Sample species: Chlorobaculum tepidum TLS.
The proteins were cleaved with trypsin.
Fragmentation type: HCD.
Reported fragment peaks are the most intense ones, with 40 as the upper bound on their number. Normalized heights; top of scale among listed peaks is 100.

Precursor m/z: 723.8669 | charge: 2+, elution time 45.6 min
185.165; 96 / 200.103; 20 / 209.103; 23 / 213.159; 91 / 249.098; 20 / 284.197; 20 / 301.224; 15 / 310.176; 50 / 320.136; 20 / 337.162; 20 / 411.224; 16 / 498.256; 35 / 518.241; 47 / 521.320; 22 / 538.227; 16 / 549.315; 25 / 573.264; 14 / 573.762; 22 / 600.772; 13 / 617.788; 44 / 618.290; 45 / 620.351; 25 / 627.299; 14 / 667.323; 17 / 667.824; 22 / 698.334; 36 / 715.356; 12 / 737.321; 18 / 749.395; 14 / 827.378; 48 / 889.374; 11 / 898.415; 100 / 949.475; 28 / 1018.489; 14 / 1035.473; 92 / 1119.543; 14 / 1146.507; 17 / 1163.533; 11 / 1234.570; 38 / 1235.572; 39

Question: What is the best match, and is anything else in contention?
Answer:
#1 LVAQHAEAESTYK (0.99)

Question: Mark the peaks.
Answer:
185.165 a2
200.103 internal-AQ
209.103 internal-HA
213.159 b2
284.197 b3
310.176 y2
337.162 internal-AQH
411.224 y3
498.256 y4
518.241 y9^2+
521.320 a5
549.315 b5
573.264 y10-H2O^2+
573.762 y10-NH3^2+
617.788 y11^2+
618.290 y11^2+ 13C
620.351 b6
627.299 y5
667.323 y12^2+
667.824 y12^2+ 13C
698.334 y6
715.356 p-NH3^2+
749.395 b7
827.378 y7
898.415 y8
949.475 b9
1018.489 b10-H2O
1035.473 y9
1119.543 b11-H2O
1146.507 y10-NH3
1163.533 y10
1234.570 y11
1235.572 y11 13C

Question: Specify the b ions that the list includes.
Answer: b2, b3, b5, b6, b7 and b9.